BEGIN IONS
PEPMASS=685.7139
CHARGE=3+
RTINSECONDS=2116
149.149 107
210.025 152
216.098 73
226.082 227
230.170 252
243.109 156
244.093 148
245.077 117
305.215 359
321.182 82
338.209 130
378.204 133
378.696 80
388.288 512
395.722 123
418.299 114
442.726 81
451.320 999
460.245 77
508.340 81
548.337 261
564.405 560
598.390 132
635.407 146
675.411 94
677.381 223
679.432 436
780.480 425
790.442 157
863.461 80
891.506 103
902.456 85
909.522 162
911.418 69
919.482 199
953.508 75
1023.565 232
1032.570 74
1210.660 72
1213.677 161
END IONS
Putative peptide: NQK(tmtpro)DEINETDLK(tmtpro)
Confidence: near certain
Elemental formula: C75[13C]14H149N19[15N]4O31
Explained intensity: 70%
Backbone bonds with an ion: 10 of 11
Species: Mus musculus
Observed mass: 2054.120 Da
Residues the ladder does not order: N1-Q2
Interpreted peaks: internal NE-CO (216.098), b2-NH3 (226.082), b2 (243.109), internal NE (244.093), internal DE (245.077), tag ion (305.215), b3^2+ (338.209), b4^2+ (395.722), y1 (451.320), b5^2+ (460.245), internal K(tmtpro)D (548.337), y2 (564.405), b3 (675.411), internal K(tmtpro)DE (677.381), y3 (679.432), y4 (780.480), b4 (790.442), y5-H2O (891.506), b5-NH3 (902.456), y5 (909.522), b5 (919.482), y6 (1023.565), b6 (1032.570)

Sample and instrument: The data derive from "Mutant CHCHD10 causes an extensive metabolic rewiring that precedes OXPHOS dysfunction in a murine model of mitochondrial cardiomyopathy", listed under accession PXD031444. The sample was obtained from Mus musculus. Sample details: material: heart. Digestion: trypsin. Run on Orbitrap Fusion Lumos, fragmented with HCD.